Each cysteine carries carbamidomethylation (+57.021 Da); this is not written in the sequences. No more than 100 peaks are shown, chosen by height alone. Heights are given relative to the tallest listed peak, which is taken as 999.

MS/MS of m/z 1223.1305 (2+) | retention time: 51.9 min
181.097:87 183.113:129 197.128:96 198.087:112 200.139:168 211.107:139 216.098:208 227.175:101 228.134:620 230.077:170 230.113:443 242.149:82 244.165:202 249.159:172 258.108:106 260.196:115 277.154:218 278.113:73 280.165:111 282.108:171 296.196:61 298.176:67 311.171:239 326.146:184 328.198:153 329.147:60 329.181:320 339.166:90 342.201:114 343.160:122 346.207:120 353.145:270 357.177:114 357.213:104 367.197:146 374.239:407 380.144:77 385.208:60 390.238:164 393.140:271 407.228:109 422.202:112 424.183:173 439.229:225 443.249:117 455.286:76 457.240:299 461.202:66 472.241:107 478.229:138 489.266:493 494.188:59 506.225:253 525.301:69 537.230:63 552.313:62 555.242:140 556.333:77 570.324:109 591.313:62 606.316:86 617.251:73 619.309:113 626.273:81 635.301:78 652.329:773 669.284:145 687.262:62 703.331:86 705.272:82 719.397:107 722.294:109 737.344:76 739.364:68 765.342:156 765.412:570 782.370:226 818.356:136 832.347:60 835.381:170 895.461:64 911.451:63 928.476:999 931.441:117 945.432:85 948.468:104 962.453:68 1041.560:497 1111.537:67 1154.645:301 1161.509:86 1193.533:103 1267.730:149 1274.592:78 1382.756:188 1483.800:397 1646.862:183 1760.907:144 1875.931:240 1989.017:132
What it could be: {"INTQLDNYTDLLIYLYDNIK": "99%"}
Modified residues: none; Elemental formula: C112H173N25O36; Intensity explained: 70%; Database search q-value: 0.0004; Source protein: Uncharacterized protein (PF3D7_0707200, C0H4L9); Protein positions: 1814-1833; Neutral mass: 2444.246 Da
Fragment annotation: internal NT-H2O (198.087) | a2 (200.139) | b2-NH3 (211.107) | internal NT (216.098) | internal LL (227.175) | b2 (228.134) | internal DN (230.077) | internal TQ (230.113) | internal QL (242.149) | internal IY-CO (249.159) | y2 (260.196) | internal IY (277.154) | internal NY (278.113) | b3-H2O (311.171) | b3 (329.181) | internal DLL (342.201) | internal LDN (343.160) | internal QLD (357.177) | y3-NH3 (357.213) | y3 (374.239) | internal YTD (380.144) | internal LIY (390.238) | internal DNY (393.140) | b4-H2O (439.229) | internal TDLL (443.249) | internal DLLI (455.286) | b4 (457.240) | y4-NH3 (472.241) | y4 (489.266) | internal DNYT (494.188) | internal LDNY (506.225) | b5-H2O (552.313) | internal YLYD (555.242) | b5 (570.324) | y5-NH3 (635.301) | y5 (652.329) | y6 (765.412) | b7-NH3 (782.370) | y7-NH3 (911.451) | y7 (928.476) | b8-NH3 (945.432) | b8 (962.453) | y8 (1041.560) | y9 (1154.645) | b10-NH3 (1161.509) | y10 (1267.730) | b11-NH3 (1274.592) | y11 (1382.756) | y12 (1483.800) | y13 (1646.862) | y14 (1760.907) | y15 (1875.931) | y16 (1989.017)

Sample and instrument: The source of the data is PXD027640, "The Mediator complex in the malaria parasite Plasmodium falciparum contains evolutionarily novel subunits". Species of origin: Plasmodium falciparum 3D7. Sample conditions: strain: 3D7; genotype: PfMed31 HA-tagged; treatment: bait: PfMed31-HA. Digestion: trypsin. MS used: Q Exactive.